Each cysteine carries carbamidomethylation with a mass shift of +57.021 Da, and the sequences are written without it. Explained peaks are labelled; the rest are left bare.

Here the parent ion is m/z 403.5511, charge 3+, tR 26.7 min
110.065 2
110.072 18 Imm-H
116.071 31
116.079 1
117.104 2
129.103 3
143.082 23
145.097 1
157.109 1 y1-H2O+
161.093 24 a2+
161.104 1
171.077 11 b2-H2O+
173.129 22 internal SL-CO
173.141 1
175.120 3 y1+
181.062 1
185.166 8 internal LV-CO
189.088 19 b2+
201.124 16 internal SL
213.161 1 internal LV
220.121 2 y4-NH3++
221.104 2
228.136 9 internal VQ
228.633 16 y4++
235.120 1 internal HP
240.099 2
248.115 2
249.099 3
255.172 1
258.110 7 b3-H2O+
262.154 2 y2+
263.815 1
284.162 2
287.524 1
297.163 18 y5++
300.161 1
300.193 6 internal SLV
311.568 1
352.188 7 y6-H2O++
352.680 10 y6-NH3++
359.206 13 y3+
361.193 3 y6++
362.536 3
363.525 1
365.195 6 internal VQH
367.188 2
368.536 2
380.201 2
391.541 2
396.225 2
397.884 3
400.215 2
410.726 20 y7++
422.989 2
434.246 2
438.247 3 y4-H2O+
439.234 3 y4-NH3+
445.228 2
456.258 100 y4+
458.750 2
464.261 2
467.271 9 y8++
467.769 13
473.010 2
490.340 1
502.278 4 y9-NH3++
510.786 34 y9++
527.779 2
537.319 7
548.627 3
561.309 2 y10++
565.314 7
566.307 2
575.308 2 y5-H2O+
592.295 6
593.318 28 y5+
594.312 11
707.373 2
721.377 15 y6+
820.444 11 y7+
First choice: STSLVQHPPSR (confidence 99%)
Precursor mass error: +0.4 ppm | Source protein: PDZ domain-containing protein MAGIX (MAGIX, Q9H6Y5) | Location: 249-259 | Protein's organism: Homo sapiens | Order taken from the database: none

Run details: The material is from Homo sapiens. The fragments were produced by HCD.